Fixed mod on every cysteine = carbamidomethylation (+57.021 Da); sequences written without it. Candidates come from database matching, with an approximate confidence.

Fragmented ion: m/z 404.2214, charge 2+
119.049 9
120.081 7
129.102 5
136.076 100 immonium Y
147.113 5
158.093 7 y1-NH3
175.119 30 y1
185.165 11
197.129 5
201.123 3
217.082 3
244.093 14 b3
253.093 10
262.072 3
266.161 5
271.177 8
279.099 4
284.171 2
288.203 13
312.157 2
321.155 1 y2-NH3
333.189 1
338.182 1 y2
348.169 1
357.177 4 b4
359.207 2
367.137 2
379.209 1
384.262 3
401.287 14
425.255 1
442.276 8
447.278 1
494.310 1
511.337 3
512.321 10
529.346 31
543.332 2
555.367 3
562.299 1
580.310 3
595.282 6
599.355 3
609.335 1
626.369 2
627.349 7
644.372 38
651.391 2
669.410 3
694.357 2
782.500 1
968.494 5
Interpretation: ADGLIYR (possible, 60%)
Neutral mass: 806.428 Da

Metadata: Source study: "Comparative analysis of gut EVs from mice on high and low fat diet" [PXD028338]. The sample derives from Mus musculus. Recorded for this sample: material: small intestine-derived extracellular vesicles; treatment: high-fat diet; extract: ultracentrifugation and sucrose cushion EV pellet. Peptides were generated by digestion with trypsin. MS/MS acquired on Q Exactive HF.